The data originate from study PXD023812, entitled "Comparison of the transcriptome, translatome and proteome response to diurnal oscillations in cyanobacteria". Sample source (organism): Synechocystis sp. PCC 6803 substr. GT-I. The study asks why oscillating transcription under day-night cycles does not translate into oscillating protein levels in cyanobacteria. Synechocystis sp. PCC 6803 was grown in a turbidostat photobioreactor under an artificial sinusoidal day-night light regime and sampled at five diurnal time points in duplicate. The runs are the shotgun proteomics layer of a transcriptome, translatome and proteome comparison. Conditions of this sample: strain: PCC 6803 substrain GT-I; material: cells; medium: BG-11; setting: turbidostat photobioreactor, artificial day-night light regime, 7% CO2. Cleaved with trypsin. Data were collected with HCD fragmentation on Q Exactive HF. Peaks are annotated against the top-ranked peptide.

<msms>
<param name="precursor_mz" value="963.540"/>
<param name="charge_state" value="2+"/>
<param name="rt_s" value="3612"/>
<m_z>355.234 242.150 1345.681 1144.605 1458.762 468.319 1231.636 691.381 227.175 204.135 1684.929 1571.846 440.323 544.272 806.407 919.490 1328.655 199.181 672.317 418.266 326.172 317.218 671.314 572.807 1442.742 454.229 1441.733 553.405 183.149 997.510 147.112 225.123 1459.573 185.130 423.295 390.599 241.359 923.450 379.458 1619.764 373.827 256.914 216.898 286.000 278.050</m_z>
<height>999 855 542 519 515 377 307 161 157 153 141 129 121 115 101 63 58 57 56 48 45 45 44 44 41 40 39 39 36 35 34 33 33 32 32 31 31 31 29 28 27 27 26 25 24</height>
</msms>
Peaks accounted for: 147.112 y1 | 199.181 internal LI-CO | 204.135 y2 | 225.123 b2-NH3 | 227.175 internal LI | 242.150 b2 | 317.218 y3 | 355.234 b3 | 418.266 y4 | 440.323 a4 | 454.229 internal PQLD | 468.319 b4 | 572.807 y10^2 | 691.381 y6 | 806.407 y7 | 919.490 y8 | 1144.605 y10 | 1231.636 y11 | 1328.655 y12-NH3 | 1345.681 y12 | 1441.733 y13-NH3 | 1442.742 y13-NH3+i | 1458.762 y13 | 1571.846 y14 | 1684.929 y15
Leading candidate: LQLIINSPQLDC[Carbamidomethyl]LTLGK
Conf.: 99%
Alternatives: -
PTMs: carbamidomethylation on C12; Formula: C85H148N22O26S; Backbone bonds with an ion: 13 of 16; Source protein: Slr0719 protein (slr0719, Q55201); Protein's organism: Synechocystis sp.; Observed mass: 1925.065 Da; Residues whose order the peaks leave open: L1-Q2, P8-Q9, C12-L13